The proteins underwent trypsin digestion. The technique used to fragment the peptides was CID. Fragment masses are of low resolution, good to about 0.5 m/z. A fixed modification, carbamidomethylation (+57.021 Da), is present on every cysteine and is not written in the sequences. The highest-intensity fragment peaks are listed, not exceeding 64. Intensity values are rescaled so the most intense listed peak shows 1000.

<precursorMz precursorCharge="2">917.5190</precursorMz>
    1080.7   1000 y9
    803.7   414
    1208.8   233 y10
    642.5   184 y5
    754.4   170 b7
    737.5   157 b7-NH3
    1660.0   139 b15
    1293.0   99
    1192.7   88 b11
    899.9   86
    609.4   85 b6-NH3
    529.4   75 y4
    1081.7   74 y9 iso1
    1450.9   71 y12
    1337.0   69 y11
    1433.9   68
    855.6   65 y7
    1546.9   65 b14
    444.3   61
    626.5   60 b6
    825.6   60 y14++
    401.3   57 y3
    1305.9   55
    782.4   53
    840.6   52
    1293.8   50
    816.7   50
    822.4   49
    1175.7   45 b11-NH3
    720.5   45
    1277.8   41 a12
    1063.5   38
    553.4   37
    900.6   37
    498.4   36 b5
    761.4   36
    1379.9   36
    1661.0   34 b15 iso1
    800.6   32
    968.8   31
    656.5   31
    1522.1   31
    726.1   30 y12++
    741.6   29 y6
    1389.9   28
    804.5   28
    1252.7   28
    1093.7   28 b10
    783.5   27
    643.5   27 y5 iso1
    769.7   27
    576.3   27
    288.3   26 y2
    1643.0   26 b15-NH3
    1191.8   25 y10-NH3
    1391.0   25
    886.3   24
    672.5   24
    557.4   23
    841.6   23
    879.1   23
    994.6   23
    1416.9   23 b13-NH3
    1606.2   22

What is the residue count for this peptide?
Peptide length = 16 residues.

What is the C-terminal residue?
Arginine (R)

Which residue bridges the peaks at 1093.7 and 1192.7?
Gap of 99.0 observed, consistent with residue mass 99.1 for valine (V).

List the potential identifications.
- LAQANQQPQNVLQLLR | very high

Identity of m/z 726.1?
m/z 726.1 is due to y12++, that is, the last 12 residues (NQQPQNVLQLLR), charge 2+.

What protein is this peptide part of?
Putative flagellin YvzB (yvzB, O34366), residues 145 to 160 (other genes whose proteins hold it: 1).